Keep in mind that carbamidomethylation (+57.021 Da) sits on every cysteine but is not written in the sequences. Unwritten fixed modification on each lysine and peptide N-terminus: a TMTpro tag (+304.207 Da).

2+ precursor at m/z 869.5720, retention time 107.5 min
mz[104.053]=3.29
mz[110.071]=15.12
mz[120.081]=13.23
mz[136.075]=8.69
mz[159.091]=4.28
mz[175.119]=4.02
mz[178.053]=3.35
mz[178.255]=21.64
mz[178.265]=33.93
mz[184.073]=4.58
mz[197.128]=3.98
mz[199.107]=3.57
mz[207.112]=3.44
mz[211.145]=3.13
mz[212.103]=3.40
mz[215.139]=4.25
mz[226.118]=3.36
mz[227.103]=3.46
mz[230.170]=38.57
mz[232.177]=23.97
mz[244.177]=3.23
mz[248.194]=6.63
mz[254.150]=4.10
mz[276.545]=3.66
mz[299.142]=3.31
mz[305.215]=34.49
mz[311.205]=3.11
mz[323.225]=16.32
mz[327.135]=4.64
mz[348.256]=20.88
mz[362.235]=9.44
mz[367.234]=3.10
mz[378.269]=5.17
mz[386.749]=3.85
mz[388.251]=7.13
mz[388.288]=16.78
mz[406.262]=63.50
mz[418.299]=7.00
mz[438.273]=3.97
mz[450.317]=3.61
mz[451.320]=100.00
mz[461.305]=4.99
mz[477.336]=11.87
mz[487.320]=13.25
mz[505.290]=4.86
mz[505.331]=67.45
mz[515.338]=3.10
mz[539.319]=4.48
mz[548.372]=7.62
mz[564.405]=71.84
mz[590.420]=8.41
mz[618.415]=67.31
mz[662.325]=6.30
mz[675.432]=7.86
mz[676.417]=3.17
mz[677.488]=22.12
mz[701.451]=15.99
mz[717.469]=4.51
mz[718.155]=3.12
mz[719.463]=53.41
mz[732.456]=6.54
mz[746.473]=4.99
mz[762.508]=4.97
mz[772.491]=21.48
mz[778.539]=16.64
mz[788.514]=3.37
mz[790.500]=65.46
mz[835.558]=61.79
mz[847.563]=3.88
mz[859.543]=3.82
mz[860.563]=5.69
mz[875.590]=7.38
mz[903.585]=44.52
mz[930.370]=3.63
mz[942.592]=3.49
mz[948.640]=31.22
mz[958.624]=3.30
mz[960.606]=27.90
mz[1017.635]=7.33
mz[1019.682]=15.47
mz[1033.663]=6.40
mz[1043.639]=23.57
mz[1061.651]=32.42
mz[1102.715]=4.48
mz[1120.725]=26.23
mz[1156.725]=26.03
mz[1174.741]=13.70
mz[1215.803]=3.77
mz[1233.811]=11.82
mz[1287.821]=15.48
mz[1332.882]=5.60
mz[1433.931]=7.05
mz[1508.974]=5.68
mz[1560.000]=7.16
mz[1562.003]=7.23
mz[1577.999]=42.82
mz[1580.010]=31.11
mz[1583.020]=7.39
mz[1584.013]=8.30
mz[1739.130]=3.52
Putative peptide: TVLTALGTILK 0.99
Matched intensity: 66% | Backbone bonds with an ion: 10 of 10 | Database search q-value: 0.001 | Termini: one end was not made by the enzyme | Residues the ladder does not order: none
Peaks accounted for: 451.32 is y1 +K, 564.41 is y2 +L, 677.49 is y3 +I, 778.54 is y4 +T, 835.56 is y5 +G, 948.64 is y6 +L, 1019.68 is y7 +A, 1120.73 is y8 +T, 1233.81 is y9 +L, 1332.88 is y10 +V, 406.26 is b1 +T, 505.33 is b2 +V, 618.42 is b3 +L, 719.46 is b4 +T, 790.50 is b5 +A, 903.59 is b6 +L, 960.61 is b7 +G, 1061.65 is b8 +T, 1174.74 is b9 +I, 1287.82 is b10 +L, 1102.72 is y8-H2O, 1215.80 is y9-H2O, 487.32 is b2-H2O, 701.45 is b4-H2O, 772.49 is b5-H2O, 942.59 is b7-H2O, 1043.64 is b8-H2O, 1156.73 is b9-H2O, 378.27 is a1, 477.34 is a2, 590.42 is a3, 762.51 is a5, 875.59 is a6, 1033.66 is a8, 860.56 is precursor-H2O^2+, 197.13 is internal LT-H2O, 215.14 is internal LT, 305.22 is cleaved tag

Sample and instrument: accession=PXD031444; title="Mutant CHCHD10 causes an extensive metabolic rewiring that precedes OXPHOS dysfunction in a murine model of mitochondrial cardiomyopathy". Organism of origin: Mus musculus. Sample conditions: material: heart. Proteolysis: trypsin. Instrument = Orbitrap Fusion Lumos; fragmentation = HCD.